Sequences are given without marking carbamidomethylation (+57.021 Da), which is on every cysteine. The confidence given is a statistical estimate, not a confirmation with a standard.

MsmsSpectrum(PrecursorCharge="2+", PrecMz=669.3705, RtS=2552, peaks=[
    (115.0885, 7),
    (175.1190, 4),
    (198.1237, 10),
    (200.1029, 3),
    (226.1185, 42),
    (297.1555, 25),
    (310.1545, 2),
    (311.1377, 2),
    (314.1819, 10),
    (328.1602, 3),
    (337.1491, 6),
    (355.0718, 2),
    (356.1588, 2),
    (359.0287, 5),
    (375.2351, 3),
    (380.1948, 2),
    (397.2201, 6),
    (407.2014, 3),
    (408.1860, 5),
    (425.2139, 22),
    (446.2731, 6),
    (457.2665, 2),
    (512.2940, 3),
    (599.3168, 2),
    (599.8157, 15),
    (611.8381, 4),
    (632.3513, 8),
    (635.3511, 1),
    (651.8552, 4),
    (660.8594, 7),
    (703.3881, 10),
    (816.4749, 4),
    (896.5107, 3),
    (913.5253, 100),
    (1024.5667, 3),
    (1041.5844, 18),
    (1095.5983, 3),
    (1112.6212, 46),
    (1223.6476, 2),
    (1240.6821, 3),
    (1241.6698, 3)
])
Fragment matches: 175.12 (y1 +R); 375.24 (y3 +SL); 446.27 (y4 +A); 632.35 (y5 +W); 703.39 (y6 +A); 816.47 (y7 +I); 913.53 (y8 +P); 457.27 (y8 2+); 1041.58 (y9 +Q); 1112.62 (y10 +A); 1240.68 (y11 +Q); 226.12 (b2 +PQ); 297.16 (b3 +A); 425.21 (b4 +Q); 635.35 (b6 +PI); 1024.57 (y9-NH3); 512.29 (y9-H2O 2+); 1095.60 (y10-NH3); 1223.65 (y11-NH3); 611.84 (y11-H2O 2+); 407.20 (b4-H2O); 408.19 (b4-NH3); 198.12 (a2); 397.22 (a4); 660.86 (precursor-NH3 2+); 200.10 (int(QA)); 328.16 (int(QAQ))
Proposed peptide: PQAQPIAWASLR (prob. 0.99)
Error: +1.0 ppm; Explained intensity: 84%; Protein: Zinc finger protein SNAI1 (SNAI1, O95863); Position in protein: 67-78; Order taken from the database: S10-L11

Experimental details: The sample derives from Homo sapiens. MS2 fragmentation method: HCD.